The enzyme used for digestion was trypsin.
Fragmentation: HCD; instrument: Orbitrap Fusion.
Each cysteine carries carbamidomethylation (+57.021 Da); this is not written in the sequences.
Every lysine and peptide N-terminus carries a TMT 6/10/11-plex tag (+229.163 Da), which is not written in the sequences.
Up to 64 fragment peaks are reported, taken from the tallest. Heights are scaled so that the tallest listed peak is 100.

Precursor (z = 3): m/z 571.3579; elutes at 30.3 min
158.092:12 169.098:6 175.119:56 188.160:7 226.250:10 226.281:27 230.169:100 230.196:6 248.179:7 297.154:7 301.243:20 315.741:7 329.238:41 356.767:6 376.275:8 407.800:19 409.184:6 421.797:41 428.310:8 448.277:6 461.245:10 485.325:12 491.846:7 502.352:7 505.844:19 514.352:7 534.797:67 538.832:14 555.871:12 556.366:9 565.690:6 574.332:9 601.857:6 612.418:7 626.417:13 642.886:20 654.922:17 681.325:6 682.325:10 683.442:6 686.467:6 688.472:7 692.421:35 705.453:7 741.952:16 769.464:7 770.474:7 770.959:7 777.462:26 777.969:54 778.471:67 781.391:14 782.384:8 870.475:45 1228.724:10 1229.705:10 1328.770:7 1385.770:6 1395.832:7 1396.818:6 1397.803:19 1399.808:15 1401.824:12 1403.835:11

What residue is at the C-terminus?
R (arginine).

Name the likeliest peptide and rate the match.
VVGKPAQLGTQR
Posterior probability: 99%

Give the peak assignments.
175.12 -> y1+, 461.25 -> y4+, 574.33 -> y5+, 870.48 -> y8+, 642.89 -> y10++, 692.42 -> y11++, 329.24 -> b1+, 428.31 -> b2+, 485.33 -> b3+, 421.80 -> b4++, 505.84 -> b6++, 626.42 -> b8++, 654.92 -> b9++, 705.45 -> b10++, 769.46 -> b11++, 158.09 -> y1-NH3+, 301.24 -> a1+, 565.69 -> prec-NH3+++, 297.15 -> internal PAQ, 514.35 -> internal VGK, 230.17 -> intact tag

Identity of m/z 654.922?
m/z 654.922 is due to b9++, that is, the first 9 residues (VVGKPAQLG), charge 2+.

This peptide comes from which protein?
182 kDa tankyrase-1-binding protein (TNKS1BP1, Q9C0C2), residues 824 to 835.

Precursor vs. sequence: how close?
Computed m/z 571.3576, giving +0.5 ppm error.